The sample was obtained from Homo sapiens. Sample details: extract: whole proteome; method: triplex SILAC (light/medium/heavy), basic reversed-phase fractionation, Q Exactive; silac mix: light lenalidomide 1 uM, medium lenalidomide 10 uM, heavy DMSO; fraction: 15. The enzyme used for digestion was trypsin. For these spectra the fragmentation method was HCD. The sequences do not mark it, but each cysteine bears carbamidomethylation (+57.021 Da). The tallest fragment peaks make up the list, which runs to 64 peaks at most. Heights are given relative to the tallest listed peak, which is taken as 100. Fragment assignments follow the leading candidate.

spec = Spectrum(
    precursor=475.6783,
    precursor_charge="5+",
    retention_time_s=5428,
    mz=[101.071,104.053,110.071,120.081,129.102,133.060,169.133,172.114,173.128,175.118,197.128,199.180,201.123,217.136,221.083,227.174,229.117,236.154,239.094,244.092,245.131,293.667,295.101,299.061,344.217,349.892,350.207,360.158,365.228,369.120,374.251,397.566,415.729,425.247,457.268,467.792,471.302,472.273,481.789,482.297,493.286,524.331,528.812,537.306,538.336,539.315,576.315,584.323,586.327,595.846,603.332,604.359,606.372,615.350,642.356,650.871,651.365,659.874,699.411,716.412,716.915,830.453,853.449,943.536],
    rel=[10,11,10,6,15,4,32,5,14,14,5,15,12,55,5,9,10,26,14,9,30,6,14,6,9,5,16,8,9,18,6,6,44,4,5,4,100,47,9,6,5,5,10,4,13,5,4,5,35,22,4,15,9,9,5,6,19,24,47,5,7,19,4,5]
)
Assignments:
175.118  y(1)
374.251  y(3)
471.302  y(4)
236.154  y(4) 2+
586.327  y(5)
293.667  y(5) 2+
699.411  y(6)
350.207  y(6) 2+
830.453  y(7)
415.729  y(7) 2+
943.536  y(8)
472.273  y(8) 2+
528.812  y(9) 2+
365.228  b(3)
493.286  b(4)
606.372  b(5)
425.247  b(7) 2+
481.789  b(8) 2+
538.336  b(9) 2+
595.846  b(10) 2+
397.566  b(10) 3+
659.874  b(11) 2+
716.412  b(12) 2+
584.323  y(10)-NH3 2+
650.871  b(11)-H2O 2+
651.365  b(11)-NH3 2+
199.180  int(LL-CO)
201.123  int(DL-CO)
217.136  int(LM-CO)
227.174  int(LL)
229.117  int(DL)
244.092  int(DQ)
245.131  int(LM)
360.158  int(MLD)
101.071  imm(Q)
104.053  imm(M)
110.071  imm(H)
716.915  b(12) 2+ M+1
Best match: KVHQLKDLLDQILMLDPAKR
Posterior probability: 99%
Next best: none in contention
Chemical formula: C106H184N30O29S | Monoisotopic mass: 2373.3566 Da | Mass error: -0.6 ppm | Protein match: Serine/threonine-protein kinase PRP4 homolog (PRP4K, Q13523) | Protein's organism: Homo sapiens | Measured neutral mass: 2373.355 Da | Order not shown by the fragments: K1-H3, K6-D7, A18-K19